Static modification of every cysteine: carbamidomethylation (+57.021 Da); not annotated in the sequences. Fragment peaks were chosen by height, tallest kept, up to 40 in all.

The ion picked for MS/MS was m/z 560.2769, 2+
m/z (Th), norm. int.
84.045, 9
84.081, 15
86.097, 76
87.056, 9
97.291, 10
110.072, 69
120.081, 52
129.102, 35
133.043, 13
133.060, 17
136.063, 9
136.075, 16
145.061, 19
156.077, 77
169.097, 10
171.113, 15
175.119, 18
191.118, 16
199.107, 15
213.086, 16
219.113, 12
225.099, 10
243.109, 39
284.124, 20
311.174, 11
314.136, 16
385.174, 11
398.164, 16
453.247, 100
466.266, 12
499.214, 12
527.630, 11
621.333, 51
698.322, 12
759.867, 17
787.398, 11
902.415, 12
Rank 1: TPDANPAPLSH (99%)
Molecular formula: C48H74N14O17
Precursor mass error: +3.2 ppm
Intensity explained: 64%
Bonds covered: 7 of 10
Species: Caulobacter vibrioides
Residues the ladder does not order: T1-P2, P6-A7, P8-L9
Ion assignments: 156.077 y1, 243.109 y2, 453.247 y4, 621.333 y6, 311.174 y6^2, 199.107 b2, 314.136 b3, 385.174 b4, 499.214 b5, 225.099 y2-H2O, 171.113 a2, 169.097 int(PA), 213.086 int(PD), 284.124 int(PDA), 466.266 int(PAPLS), 86.097 immonium L/I, 87.056 immonium N, 110.072 immonium H

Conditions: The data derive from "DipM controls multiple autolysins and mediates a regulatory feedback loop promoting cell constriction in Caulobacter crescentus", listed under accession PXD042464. The origin of the sample is Caulobacter vibrioides. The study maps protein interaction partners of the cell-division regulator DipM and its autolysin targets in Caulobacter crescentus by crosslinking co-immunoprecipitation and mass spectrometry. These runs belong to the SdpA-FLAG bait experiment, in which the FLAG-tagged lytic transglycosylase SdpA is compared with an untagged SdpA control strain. The sample: strain: NA1000 derivative; material: cells; extract: anti-FLAG co-immunoprecipitation after formaldehyde crosslinking. Digestion enzyme: trypsin. For these measurements the instrument was Q Exactive Plus and fragmentation was done by HCD.